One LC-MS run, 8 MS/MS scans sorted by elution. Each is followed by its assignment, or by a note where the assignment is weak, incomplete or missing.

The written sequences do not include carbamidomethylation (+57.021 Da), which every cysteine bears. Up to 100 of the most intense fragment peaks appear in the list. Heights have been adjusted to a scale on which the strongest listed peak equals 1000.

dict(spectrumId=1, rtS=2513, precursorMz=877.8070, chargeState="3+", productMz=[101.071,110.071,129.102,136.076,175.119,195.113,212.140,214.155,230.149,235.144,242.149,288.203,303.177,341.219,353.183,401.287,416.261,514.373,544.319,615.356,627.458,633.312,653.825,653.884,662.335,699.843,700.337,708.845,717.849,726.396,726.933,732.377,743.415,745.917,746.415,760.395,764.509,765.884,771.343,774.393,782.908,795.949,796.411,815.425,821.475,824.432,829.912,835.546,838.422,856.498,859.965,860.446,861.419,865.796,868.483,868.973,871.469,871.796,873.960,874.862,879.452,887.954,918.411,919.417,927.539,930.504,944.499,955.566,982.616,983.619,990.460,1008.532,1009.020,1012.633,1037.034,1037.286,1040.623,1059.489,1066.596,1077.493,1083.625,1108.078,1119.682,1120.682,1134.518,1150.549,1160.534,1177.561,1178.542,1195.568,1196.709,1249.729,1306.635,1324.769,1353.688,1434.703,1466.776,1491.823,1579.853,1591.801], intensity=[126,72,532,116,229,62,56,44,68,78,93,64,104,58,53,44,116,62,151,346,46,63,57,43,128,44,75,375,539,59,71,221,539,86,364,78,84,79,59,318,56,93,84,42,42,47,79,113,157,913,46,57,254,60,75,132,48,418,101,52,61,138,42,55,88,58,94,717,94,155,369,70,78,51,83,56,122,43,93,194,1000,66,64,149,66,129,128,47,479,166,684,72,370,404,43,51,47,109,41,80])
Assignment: AYRNQVEESTKQIQVLQAQLQR via the M+1 peak
Probability correct: 0.99
Matched peaks:
| m/z | ion |
|---|---|
| 101.071 | imm(Q) |
| 136.076 | imm(Y) |
| 175.119 | y1 |
| 212.140 | int(TK-H2O) |
| 214.155 | int(QI-CO) |
| 230.149 | int(TK) |
| 242.149 | int(QI) |
| 303.177 | y2 |
| 341.219 | int(IQV) |
| 416.261 | y3 |
| 544.319 | y4 |
| 615.356 | y5 |
| 633.312 | b5 |
| 653.825 | b11++ |
| 708.845 | b12-H2O++ |
| 717.849 | b12++ |
| 726.933 | y12++ |
| 732.377 | b6 |
| 743.415 | y6 |
| 765.884 | b13-NH3++ |
| 774.393 | b13++ |
| 829.912 | b14-NH3++ |
| 838.422 | b14++ |
| 856.498 | y7 |
| 861.419 | b7 |
| 871.469 | precursor-H2O+++ |
| 871.796 | precursor-NH3+++ |
| 887.954 | b15++ |
| 944.499 | b16++ |
| 955.566 | y8 |
| 990.460 | b8 |
| 1008.532 | b17++ |
| 1059.489 | b9-H2O |
| 1066.596 | y9-NH3 |
| 1077.493 | b9 |
| 1083.625 | y9 |
| 1108.078 | b19++ |
| 1150.549 | a10 |
| 1160.534 | b10-H2O |
| 1178.542 | b10 |
| 1196.709 | y10 |
| 1306.635 | b11 |
| 1324.769 | y11 |
| 1434.703 | b12 |

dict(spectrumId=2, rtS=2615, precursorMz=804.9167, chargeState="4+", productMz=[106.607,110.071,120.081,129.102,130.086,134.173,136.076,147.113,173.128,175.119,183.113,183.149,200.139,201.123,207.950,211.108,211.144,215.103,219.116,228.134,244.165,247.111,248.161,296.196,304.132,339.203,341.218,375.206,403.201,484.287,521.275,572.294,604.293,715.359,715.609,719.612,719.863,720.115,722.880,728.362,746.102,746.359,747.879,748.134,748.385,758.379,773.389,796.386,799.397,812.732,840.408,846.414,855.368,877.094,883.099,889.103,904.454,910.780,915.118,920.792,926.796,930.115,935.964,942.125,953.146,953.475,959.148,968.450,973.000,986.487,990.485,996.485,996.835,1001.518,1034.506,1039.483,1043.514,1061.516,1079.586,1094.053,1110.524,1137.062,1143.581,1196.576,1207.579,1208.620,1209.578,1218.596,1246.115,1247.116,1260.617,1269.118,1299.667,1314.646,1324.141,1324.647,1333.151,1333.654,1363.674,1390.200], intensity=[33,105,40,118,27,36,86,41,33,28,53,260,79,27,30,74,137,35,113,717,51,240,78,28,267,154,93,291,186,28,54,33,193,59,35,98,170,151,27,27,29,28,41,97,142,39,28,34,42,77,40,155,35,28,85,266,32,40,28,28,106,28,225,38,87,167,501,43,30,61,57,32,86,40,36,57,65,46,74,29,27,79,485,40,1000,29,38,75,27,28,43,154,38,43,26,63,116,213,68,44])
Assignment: INLPIQTYSALNFRETSPEQRGSEVHTK via the M+1 peak
Probability correct: 0.90
Matched peaks:
| m/z | ion |
|---|---|
| 110.071 | imm(H) |
| 120.081 | imm(F) |
| 129.102 | y1-H2O |
| 130.086 | y1-NH3 |
| 136.076 | imm(Y) |
| 147.113 | y1 |
| 183.149 | int(LP-CO) |
| 200.139 | a2 |
| 211.108 | b2-NH3 |
| 211.144 | int(LP) |
| 228.134 | b2 |
| 248.161 | y2 |
| 339.203 | int(PIQ) |
| 341.218 | b3 |
| 484.287 | y4 |
| 521.275 | y9++ |
| 719.612 | y25++++ |
| 719.863 | y25++++ 13C |
| 720.115 | y25++++ 13C2 |
| 728.362 | y13++ |
| 747.879 | y26++++ |
| 748.134 | y26++++ 13C |
| 748.385 | y26++++ 13C2 |
| 758.379 | y20+++ |
| 812.732 | y21+++ |
| 846.414 | y22+++ |
| 889.103 | y23+++ |
| 926.796 | y24+++ |
| 959.148 | y25+++ |
| 996.835 | y26+++ |
| 1137.062 | y20++ |
| 1143.581 | b20-NH3++ |
| 1218.596 | y21++ |
| 1260.617 | y22-NH3++ |
| 1269.118 | y22++ |
| 1324.141 | y23-H2O++ |
| 1324.647 | y23-NH3++ |
| 1333.151 | y23++ |
| 1333.654 | y23++ 13C |

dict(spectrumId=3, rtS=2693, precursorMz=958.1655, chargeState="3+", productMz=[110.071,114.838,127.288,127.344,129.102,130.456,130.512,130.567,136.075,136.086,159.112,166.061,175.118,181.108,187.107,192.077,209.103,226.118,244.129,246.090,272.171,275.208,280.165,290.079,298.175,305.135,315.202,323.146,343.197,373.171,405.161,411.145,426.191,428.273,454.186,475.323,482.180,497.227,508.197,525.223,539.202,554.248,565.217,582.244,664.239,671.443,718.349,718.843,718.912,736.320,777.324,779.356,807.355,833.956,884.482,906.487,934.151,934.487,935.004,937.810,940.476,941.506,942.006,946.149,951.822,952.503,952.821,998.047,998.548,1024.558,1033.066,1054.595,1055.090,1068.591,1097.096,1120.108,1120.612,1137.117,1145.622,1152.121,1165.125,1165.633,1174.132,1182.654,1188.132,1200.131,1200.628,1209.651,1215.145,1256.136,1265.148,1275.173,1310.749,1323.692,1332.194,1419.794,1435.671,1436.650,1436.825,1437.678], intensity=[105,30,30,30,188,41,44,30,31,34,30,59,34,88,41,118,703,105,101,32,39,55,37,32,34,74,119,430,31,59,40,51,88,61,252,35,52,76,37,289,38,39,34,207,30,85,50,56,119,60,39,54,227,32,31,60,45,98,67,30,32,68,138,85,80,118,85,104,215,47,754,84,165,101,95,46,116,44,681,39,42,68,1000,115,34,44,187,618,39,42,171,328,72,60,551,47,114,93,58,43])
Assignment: AHNMAGPGAPVTTTEPVTVQEILQRPR via the M+2 peak
Probability correct: 0.35
Next best: VSGVECMIIANDATVKGGAYYPVTVKK via the M+2 peak - 0.30; VSGVECMIIAN(deam)DATVKGGAYYPVTVKK via the M+1 peak - 0.25
Matched peaks (top candidate):
| m/z | ion |
|---|---|
| 110.071 | imm(H) |
| 175.118 | y1 |
| 181.108 | a2 |
| 209.103 | b2 |
| 226.118 | int(AGP) |
| 272.171 | y2 |
| 280.165 | int(PVT-H2O) |
| 298.175 | int(PVT) |
| 305.135 | b3-H2O |
| 323.146 | b3 |
| 426.191 | a4 |
| 428.273 | y3 |
| 454.186 | b4 |
| 497.227 | a5 |
| 508.197 | b5-NH3 |
| 525.223 | b5 |
| 554.248 | a6 |
| 565.217 | b6-NH3 |
| 582.244 | b6 |
| 736.320 | b8 |
| 779.356 | a9 |
| 807.355 | b9 |
| 951.822 | precursor-NH3+++ |
| 1165.125 | y22-NH3++ |
| 1165.633 | y22-NH3++ 13C |
| 1435.671 | b15 |

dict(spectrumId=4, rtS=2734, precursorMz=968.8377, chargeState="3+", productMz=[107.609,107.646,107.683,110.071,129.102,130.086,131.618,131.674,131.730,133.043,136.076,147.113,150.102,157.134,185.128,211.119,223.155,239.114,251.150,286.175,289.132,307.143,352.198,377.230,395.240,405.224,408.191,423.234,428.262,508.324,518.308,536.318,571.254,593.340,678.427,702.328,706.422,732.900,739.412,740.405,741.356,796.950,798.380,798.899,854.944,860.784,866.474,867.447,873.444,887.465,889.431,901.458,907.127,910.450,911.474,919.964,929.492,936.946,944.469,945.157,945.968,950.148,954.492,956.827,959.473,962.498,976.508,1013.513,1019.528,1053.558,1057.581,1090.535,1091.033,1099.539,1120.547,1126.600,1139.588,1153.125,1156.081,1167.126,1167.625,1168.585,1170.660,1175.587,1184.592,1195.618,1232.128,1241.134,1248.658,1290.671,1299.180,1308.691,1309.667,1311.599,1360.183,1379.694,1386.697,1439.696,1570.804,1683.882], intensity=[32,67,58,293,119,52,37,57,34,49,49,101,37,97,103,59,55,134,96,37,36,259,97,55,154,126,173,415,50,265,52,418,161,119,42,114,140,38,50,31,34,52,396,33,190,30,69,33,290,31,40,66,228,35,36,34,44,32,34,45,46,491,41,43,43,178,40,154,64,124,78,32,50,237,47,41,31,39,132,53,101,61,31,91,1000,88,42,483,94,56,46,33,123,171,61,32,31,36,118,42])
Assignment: ALTHLGICSLEIRKPGPFDGGIYTCK via the M+1 peak
Probability correct: 0.99
Matched peaks:
| m/z | ion |
|---|---|
| 110.071 | imm(H) |
| 129.102 | y1-H2O |
| 130.086 | y1-NH3 |
| 133.043 | imm(C(cam)) |
| 136.076 | imm(Y) |
| 147.113 | y1 |
| 157.134 | a2 |
| 185.128 | b2 |
| 211.119 | int(TH-CO) |
| 223.155 | int(HL-CO) |
| 239.114 | int(TH) |
| 251.150 | int(HL) |
| 286.175 | b3 |
| 289.132 | y2-H2O |
| 307.143 | y2 |
| 352.198 | int(LTH) |
| 395.240 | a4 |
| 405.224 | b4-H2O |
| 408.191 | y3 |
| 423.234 | b4 |
| 508.324 | a5 |
| 518.308 | b5-H2O |
| 536.318 | b5 |
| 571.254 | y4 |
| 593.340 | b6 |
| 678.427 | a7 |
| 706.422 | b7 |
| 732.900 | b13++ |
| 741.356 | y6 |
| 796.950 | b14++ |
| 798.380 | y7 |
| 854.944 | y15++ |
| 873.444 | y23+++ |
| 907.127 | y24+++ |
| 962.498 | precursor-H2O+++ |
| 1019.528 | y18++ |
| 1053.558 | b19++ |
| 1090.535 | y19-H2O++ |
| 1091.033 | y19-NH3++ |
| 1099.539 | y19++ |
| 1156.081 | y20++ |
| 1167.126 | b22++ |
| 1167.625 | a11 |
| 1175.587 | y21-H2O++ |
| 1184.592 | y21++ |
| 1195.618 | b11 |
| 1232.128 | y22-H2O++ |
| 1241.134 | y22++ |
| 1248.658 | b23++ |
| 1299.180 | b24++ |
| 1308.691 | b12 |
| 1309.667 | y23++ |
| 1311.599 | y12 |
| 1360.183 | y24++ |
| 1439.696 | y13 |

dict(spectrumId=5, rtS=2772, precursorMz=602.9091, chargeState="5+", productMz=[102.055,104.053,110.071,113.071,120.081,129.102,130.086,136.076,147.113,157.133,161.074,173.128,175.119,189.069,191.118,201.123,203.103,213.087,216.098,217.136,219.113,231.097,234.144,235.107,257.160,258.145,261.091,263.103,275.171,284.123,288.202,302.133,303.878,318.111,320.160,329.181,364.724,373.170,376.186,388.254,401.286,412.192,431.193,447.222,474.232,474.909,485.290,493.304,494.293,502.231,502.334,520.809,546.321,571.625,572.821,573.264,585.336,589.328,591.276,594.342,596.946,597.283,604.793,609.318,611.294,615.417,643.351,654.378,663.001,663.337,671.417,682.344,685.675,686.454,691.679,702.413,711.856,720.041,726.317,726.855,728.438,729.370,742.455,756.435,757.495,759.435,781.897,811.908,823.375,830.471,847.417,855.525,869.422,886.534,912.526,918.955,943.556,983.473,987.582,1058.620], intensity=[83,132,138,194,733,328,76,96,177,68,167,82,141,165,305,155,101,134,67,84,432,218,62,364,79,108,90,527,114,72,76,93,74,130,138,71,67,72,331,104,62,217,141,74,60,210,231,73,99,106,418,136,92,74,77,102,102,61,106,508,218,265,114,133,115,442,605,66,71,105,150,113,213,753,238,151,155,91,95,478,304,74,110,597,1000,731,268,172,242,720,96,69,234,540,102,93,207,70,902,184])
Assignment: VRSGVSGIVGMEVDGLPFHNTHAEMIQK via the M+2 peak
Probability correct: 0.90
Matched peaks:
| m/z | ion |
|---|---|
| 102.055 | imm(E) |
| 104.053 | imm(M) |
| 110.071 | imm(H) |
| 120.081 | b2-NH3++ |
| 129.102 | y1-H2O |
| 130.086 | y1-NH3 |
| 147.113 | y1 |
| 257.160 | y2-H2O |
| 258.145 | y2-NH3 |
| 275.171 | y2 |
| 388.254 | y3 |
| 604.793 | y10++ |
| 643.351 | b7 |
| 726.855 | y12++ |
| 728.438 | a8 |
| 756.435 | b8 |
| 811.908 | y14++ |
| 869.422 | y15++ |
| 912.526 | b10 |
| 918.955 | y16++ |
| 983.473 | y17++ |

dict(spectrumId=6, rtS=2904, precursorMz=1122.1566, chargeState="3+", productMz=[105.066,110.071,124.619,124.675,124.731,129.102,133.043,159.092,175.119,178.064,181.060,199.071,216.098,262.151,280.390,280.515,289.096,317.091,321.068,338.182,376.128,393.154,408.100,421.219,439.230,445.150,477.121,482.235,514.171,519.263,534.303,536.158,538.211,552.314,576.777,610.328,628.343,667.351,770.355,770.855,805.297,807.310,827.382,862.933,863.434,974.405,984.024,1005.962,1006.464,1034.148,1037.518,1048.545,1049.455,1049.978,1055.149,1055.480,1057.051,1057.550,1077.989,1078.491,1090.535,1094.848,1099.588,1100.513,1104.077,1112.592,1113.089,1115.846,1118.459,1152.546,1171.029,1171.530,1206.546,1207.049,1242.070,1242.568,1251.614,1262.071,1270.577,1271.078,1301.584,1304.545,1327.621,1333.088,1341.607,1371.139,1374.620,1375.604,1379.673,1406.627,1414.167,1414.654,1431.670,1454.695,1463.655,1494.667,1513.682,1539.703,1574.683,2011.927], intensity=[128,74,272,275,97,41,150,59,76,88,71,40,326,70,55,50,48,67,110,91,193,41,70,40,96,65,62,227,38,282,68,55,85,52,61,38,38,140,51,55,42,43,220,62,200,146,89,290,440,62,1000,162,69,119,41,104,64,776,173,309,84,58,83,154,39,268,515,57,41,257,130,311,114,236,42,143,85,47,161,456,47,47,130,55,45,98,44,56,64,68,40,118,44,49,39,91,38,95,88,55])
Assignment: SQCCSSLGAAWGSPCTLCQVDPICGKGYSR via the M+2 peak
Probability correct: 0.99
Matched peaks:
| m/z | ion |
|---|---|
| 133.043 | imm(C(cam)) |
| 159.092 | imm(W) |
| 175.119 | y1 |
| 199.071 | b2-NH3 |
| 216.098 | b2 |
| 262.151 | y2 |
| 376.128 | b3 |
| 408.100 | int(CCS) |
| 482.235 | y4 |
| 519.263 | y9++ |
| 536.158 | b4 |
| 576.777 | y10++ |
| 610.328 | y5 |
| 667.351 | y6 |
| 770.355 | y13++ |
| 770.855 | y13++ 13C |
| 805.297 | b7-H2O |
| 827.382 | y7 |
| 1005.962 | y17++ |
| 1006.464 | y17++ 13C |
| 1037.518 | y9 |
| 1077.989 | y19++ |
| 1078.491 | y19++ 13C |
| 1152.546 | y10 |
| 1171.029 | y20++ |
| 1171.530 | y20++ 13C |
| 1206.546 | y21++ |
| 1207.049 | y21++ 13C |
| 1242.070 | y22++ |
| 1242.568 | y22++ 13C |
| 1251.614 | y11 |
| 1262.071 | y23-NH3++ |
| 1270.577 | y23++ |
| 1271.078 | y23++ 13C |
| 1379.673 | y12 |
| 1539.703 | y13 |

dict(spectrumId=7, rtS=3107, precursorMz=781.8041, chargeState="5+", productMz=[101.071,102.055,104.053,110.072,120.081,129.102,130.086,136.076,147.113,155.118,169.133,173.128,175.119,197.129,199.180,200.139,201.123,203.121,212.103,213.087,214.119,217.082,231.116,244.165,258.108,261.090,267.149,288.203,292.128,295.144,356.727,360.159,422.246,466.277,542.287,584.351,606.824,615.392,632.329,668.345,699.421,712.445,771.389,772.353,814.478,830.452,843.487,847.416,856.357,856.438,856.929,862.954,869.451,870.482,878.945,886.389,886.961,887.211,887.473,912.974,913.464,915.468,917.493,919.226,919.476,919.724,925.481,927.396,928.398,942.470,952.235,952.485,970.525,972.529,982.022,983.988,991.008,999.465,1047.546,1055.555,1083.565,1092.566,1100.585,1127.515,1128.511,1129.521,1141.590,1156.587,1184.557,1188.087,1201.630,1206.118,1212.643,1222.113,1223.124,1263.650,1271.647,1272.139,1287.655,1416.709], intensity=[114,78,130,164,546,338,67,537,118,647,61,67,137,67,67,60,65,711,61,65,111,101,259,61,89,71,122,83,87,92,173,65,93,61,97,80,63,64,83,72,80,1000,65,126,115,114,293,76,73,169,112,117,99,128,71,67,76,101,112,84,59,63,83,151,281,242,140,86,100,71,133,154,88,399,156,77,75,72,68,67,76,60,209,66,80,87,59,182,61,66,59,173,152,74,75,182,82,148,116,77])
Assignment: VMEAFEQAERKPKPNPNLLFSDVYQEMPAQLRK via the M+1 peak
Probability correct: 0.85
Next best: another sequence or form - 0.15
Matched peaks:
| m/z | ion |
|---|---|
| 101.071 | imm(Q) |
| 102.055 | imm(E) |
| 104.053 | imm(M) |
| 120.081 | imm(F) |
| 129.102 | y1-H2O |
| 130.086 | y1-NH3 |
| 136.076 | imm(Y) |
| 147.113 | y1 |
| 200.139 | y3-NH3++ |
| 203.121 | a2 |
| 212.103 | int(PN) |
| 231.116 | b2 |
| 258.108 | int(EQ) |
| 261.090 | int(ME) |
| 292.128 | int(YQ) |
| 356.727 | y6++ |
| 360.159 | b3 |
| 422.246 | y7++ |
| 542.287 | y9-NH3++ |
| 615.392 | y5 |
| 632.329 | y10++ |
| 712.445 | y6 |
| 843.487 | y7 |
| 847.416 | y14-H2O++ |
| 912.974 | y15++ |
| 972.529 | y8 |
| 983.988 | b17++ |
| 1083.565 | y9-NH3 |
| 1100.585 | y9 |
| 1263.650 | y10 |
| 1271.647 | b22++ |
| 1272.139 | b22++ 13C |

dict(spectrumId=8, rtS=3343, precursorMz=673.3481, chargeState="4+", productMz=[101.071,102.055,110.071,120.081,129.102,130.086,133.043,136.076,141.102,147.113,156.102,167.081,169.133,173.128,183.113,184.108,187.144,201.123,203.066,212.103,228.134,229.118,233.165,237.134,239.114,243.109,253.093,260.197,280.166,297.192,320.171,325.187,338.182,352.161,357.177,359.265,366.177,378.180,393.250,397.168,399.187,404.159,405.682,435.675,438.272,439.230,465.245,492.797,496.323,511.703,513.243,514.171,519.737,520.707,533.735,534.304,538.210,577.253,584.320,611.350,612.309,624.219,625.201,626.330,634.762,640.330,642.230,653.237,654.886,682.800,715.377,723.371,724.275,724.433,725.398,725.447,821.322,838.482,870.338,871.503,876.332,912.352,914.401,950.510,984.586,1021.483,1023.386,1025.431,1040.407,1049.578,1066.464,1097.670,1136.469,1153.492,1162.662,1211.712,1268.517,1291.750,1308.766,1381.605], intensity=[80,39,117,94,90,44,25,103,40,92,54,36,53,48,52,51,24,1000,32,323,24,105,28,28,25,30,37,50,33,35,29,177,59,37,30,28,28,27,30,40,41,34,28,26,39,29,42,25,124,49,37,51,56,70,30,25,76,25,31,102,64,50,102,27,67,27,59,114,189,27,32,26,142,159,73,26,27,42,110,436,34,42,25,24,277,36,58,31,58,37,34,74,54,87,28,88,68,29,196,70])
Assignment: DIQNM(ox)HDPVSDLPNLLFLDHVLK via the M+1 peak
Probability correct: 0.98
Matched peaks:
| m/z | ion |
|---|---|
| 101.071 | imm(Q) |
| 110.071 | imm(H) |
| 120.081 | imm(F) |
| 129.102 | y1-H2O |
| 130.086 | y1-NH3 |
| 147.113 | y1 |
| 184.108 | int(PN-CO) |
| 201.123 | a2 |
| 203.066 | int(SD) |
| 212.103 | int(PN) |
| 228.134 | int(NL) |
| 229.118 | b2 |
| 237.134 | int(HV) |
| 243.109 | int(QN) |
| 253.093 | int(HD) |
| 260.197 | y2 |
| 325.187 | int(LPN) |
| 352.161 | int(DHV) |
| 357.177 | b3 |
| 359.265 | y3 |
| 366.177 | int(LDH) |
| 399.187 | int(DPVS) |
| 435.675 | b7++ |
| 438.272 | int(LPNL) |
| 465.245 | int(LDHV) |
| 492.797 | y8++ |
| 496.323 | y4 |
| 513.243 | int(FLDH) |
| 514.171 | int(NM(ox)HD) |
| 533.735 | b9++ |
| 577.253 | b10++ |
| 611.350 | y5 |
| 634.762 | b11++ |
| 654.886 | y11++ |
| 724.433 | y6 |
| 870.338 | b7 |
| 871.503 | y7 |
| 984.586 | y8 |
| 1066.464 | b9 |
| 1097.670 | y9 |
| 1136.469 | b10-NH3 |
| 1153.492 | b10 |
| 1211.712 | y10 |
| 1268.517 | b11 |
| 1291.750 | y11-NH3 |
| 1308.766 | y11 |
| 1381.605 | b12 |

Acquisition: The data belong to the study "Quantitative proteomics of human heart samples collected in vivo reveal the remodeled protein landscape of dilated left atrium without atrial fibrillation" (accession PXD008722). The sample originates from Homo sapiens. Conditions of this sample: material: right atrium biopsy; clinical group: mitral valve regurgitation; fraction: 5. Digest: trypsin. Measured on Q Exactive (HCD).